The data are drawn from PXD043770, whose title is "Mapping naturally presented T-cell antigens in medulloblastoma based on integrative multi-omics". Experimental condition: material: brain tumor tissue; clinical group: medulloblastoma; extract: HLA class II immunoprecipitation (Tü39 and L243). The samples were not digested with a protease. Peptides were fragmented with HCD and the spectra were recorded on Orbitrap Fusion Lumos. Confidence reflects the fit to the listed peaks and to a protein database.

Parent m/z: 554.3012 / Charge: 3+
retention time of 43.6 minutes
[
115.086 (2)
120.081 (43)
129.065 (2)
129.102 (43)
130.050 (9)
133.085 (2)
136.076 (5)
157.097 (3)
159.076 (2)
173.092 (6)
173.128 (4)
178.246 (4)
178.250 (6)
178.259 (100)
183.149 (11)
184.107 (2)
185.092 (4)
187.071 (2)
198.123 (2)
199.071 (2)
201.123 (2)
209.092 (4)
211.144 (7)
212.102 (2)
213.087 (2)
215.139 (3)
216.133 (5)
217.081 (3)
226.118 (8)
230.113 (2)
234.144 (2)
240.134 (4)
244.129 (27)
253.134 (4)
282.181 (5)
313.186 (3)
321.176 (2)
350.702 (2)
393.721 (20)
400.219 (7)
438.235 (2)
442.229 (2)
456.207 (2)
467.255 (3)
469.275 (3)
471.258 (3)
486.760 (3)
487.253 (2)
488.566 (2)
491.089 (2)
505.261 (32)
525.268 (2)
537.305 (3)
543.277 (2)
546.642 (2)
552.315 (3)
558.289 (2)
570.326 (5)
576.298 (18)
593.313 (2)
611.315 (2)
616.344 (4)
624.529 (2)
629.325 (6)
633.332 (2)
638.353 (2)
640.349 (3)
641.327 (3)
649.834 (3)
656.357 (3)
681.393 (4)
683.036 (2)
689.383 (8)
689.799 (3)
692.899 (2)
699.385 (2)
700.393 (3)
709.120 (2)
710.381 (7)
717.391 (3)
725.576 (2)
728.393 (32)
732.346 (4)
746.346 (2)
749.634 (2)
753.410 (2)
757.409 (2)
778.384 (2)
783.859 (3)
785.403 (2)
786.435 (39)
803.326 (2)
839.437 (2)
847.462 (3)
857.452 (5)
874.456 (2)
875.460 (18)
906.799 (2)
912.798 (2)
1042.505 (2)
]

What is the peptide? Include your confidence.
ASTKGPSVFPLAPSSKS
P(correct): 99%

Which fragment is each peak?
{"F immonium": 120.08, "y8": 786.44, "b8": 728.39, "y5": 505.26, "y5-H2O++": 244.13, "y8++": 393.72, "y6": 576.30, "b9": 875.46, "PL-CO internal": 183.15, "y7": 689.38, "PL internal": 211.14, "PSSK internal": 400.22, "b8-H2O": 710.38, "b7": 629.33, "PLA internal": 282.18, "y2-H2O": 216.13, "b9-H2O": 857.45, "PS internal": 185.09, "y5++": 253.13, "y9++": 467.26, "PS-CO internal": 157.10, "b10++": 486.76, "a9": 847.46, "a8": 700.39, "y2": 234.14, "y5-H2O": 487.25, "b6-NH3": 525.27, "b7-H2O": 611.32, "y3": 321.18, "y6-H2O": 558.29, "b2": 159.08, "b9++": 438.24}

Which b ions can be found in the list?
b2, b7, b8, b9 and b10.

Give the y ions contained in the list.
y2, y3, y5, y6, y7, y8 and y9.

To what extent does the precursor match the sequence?
Error in ppm: -0.9 (calculated m/z 554.3017).